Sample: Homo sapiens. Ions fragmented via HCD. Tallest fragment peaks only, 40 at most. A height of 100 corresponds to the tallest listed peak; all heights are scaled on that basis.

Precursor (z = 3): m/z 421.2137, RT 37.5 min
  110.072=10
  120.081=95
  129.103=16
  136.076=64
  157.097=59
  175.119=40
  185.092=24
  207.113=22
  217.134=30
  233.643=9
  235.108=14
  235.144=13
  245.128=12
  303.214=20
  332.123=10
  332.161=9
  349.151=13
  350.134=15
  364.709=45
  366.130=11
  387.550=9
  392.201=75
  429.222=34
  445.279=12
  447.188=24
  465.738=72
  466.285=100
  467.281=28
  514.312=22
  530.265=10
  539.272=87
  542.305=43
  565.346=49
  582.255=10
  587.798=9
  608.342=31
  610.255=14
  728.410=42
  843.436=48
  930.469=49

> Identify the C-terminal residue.
R, that is, arginine.

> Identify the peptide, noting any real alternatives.
SPFSDYVYKR
Certainty: 0.99

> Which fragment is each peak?
  120.081 imm F
  136.076 imm Y
  157.097 a2
  175.119 y1
  185.092 b2
  207.113 internal FS-CO
  217.134 internal PF-CO
  233.643 y3++
  235.108 internal FS
  245.128 internal PF
  303.214 y2
  332.123 internal FSD-H2O
  332.161 b3
  350.134 internal FSD
  364.709 y5++
  366.130 internal SDY
  392.201 y9+++
  447.188 internal PFSD
  465.738 y7++
  530.265 y8-H2O++
  539.272 y8++
  565.346 y4
  587.798 y9++
  610.255 internal PFSDY
  728.410 y5
  843.436 y6
  930.469 y7